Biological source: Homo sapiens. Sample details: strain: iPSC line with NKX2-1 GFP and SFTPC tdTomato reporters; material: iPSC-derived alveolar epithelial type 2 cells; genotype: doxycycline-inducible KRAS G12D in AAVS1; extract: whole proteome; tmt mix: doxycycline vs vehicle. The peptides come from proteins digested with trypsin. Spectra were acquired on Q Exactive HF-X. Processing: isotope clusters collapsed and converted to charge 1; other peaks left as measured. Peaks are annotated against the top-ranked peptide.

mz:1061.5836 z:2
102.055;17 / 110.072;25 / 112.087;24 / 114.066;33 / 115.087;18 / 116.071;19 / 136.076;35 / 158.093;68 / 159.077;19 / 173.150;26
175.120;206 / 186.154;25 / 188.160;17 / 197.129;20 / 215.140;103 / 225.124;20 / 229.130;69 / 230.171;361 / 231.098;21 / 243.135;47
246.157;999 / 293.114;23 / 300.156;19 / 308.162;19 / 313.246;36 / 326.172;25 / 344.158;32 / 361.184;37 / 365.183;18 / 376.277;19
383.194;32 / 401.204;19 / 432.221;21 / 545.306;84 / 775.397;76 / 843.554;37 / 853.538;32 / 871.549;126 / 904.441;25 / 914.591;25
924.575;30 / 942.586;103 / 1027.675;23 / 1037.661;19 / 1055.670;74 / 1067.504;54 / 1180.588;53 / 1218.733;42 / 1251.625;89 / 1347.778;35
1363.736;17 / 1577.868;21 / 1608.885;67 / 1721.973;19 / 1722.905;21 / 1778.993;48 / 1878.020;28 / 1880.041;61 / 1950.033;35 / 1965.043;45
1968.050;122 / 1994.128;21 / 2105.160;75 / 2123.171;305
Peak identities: 175.12 -> y1 +R | 246.16 -> y2 +A | 361.18 -> y3 +D | 432.22 -> y4 +A | 545.31 -> y5 +L | 775.40 -> y7 +TE | 904.44 -> y8 +E | 1067.50 -> y9 +Y | 1180.59 -> y10 +L | 1251.63 -> y11 +A | 1608.89 -> y12 +K[+229.1629] | 1721.97 -> y13 +L | 1778.99 -> y14 +G | 1880.04 -> y15 +T | 243.14 -> b2 +EL | 401.20 -> b4 +TG | 871.55 -> b6 +LK[+229.1629] | 942.59 -> b7 +A | 1055.67 -> b8 +L | 1218.73 -> b9 +Y | 1347.78 -> b10 +E | 1577.87 -> b12 +TE | 158.09 -> y1-NH3 | 229.13 -> y2-NH3 | 344.16 -> y3-NH3 | 225.12 -> b2-H2O | 326.17 -> b3-H2O | 383.19 -> b4-H2O | 853.54 -> b6-H2O | 924.58 -> b7-H2O | 1037.66 -> b8-H2O | 102.06 -> a1 | 215.14 -> a2 | 843.55 -> a6 | 914.59 -> a7 | 1027.68 -> a8 | 159.08 -> TG internal | 231.10 -> ET internal | 293.11 -> YE internal | 300.16 -> LAD internal | 112.09 -> imm R-NH3 | 136.08 -> imm Y | 230.17 -> tag ion
First choice: ELTGLK[+229.1629]ALYETELADAR
Match probability: 99%
Elemental formula: C91[13C]4H157N22[15N]O31 | Calculated mass: 2121.1520 Da | Precursor error: +0.3 ppm | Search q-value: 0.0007 | Order not shown by the fragments: E1-L2, T11-E12